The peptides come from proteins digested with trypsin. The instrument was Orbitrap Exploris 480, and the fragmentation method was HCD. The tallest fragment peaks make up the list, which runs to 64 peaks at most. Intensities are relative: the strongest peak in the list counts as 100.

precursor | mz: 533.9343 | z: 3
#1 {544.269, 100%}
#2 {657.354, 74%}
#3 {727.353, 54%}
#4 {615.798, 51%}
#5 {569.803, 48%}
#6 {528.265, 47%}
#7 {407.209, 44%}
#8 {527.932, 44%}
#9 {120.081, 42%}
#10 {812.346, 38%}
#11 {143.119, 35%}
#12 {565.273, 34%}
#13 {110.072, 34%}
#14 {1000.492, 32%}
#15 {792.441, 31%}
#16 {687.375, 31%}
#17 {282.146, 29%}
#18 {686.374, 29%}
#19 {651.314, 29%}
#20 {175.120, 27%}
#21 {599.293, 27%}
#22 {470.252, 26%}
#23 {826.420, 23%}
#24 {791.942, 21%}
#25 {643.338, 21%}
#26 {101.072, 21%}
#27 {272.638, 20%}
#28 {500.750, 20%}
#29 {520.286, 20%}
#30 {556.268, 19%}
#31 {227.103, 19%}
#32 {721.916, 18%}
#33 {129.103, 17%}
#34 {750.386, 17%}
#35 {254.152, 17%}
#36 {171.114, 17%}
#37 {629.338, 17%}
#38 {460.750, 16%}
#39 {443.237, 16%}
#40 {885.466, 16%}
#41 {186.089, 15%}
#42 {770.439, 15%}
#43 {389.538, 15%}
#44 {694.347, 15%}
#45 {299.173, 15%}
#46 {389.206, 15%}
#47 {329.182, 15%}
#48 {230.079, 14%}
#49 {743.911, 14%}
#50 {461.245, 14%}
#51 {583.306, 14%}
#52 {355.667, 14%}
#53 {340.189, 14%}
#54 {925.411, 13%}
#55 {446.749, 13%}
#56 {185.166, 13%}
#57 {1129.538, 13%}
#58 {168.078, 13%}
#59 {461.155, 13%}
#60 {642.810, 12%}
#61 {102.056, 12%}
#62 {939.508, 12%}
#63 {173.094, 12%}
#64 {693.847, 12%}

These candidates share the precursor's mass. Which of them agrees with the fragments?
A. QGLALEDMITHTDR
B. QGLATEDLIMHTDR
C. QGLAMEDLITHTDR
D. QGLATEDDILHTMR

D
How many b and y ions match? 6 for A, 11 for B, 5 for C and 17 for D.

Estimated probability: 99%
Ions assigned:
- 101.072: a1
- 102.056: immonium E
- 110.072: immonium H
- 168.078: b2-H2O
- 173.094: internal AT
- 175.120: y1
- 186.089: b2
- 272.638: y4++
- 282.146: b3-NH3
- 299.173: b3
- 329.182: y5++
- 407.209: y3
- 443.237: y7++
- 461.155: internal TEDD
- 500.750: y8++
- 527.932: precursor-H2O+++
- 528.265: precursor-H2O+++ isotope
- 544.269: y4
- 556.268: y9-H2O++
- 565.273: y9++
- 615.798: y10++
- 651.314: y11++
- 657.354: y5
- 770.439: y6
- 812.346: b8-H2O
- 885.466: y7
- 1000.492: y8
- 1129.538: y9
Looks chimeric with: IGAGHLHPHFAFVDPELVQESHAR, charge 5, m/z 533.68; its peaks: b2 171.114, y4 470.252, y5 599.293, b7 686.374, y6 727.353, y7 826.420, y8 939.508